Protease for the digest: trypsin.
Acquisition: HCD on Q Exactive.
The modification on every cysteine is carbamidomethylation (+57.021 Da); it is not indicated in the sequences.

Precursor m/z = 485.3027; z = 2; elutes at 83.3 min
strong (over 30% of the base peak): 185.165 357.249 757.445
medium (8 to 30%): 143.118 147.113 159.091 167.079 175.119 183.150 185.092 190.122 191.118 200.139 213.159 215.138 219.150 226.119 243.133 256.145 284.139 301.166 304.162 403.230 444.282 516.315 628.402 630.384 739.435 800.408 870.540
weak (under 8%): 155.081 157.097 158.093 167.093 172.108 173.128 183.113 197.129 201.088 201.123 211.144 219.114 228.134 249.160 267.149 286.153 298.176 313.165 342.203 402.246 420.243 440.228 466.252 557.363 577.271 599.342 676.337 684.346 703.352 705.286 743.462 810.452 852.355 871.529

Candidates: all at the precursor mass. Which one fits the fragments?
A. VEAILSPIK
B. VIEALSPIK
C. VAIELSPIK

B (VIEALSPIK).

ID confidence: firm, 99%
Peak identities: 147.113 = y1; 157.097 = internal-SP-CO; 173.128 = internal-LS-CO; 183.113 = internal-LS-H2O; 183.150 = internal-PI-CO; 185.092 = internal-SP; 185.165 = a2; 201.088 = internal-EA; 201.123 = internal-LS; 211.144 = internal-PI; 213.159 = b2; 215.138 = internal-IE-CO; 243.133 = internal-IE; 298.176 = internal-LSP; 342.203 = b3; 357.249 = y3; 444.282 = y4; 557.363 = y5; 628.402 = y6; 739.435 = y7-H2O; 757.445 = y7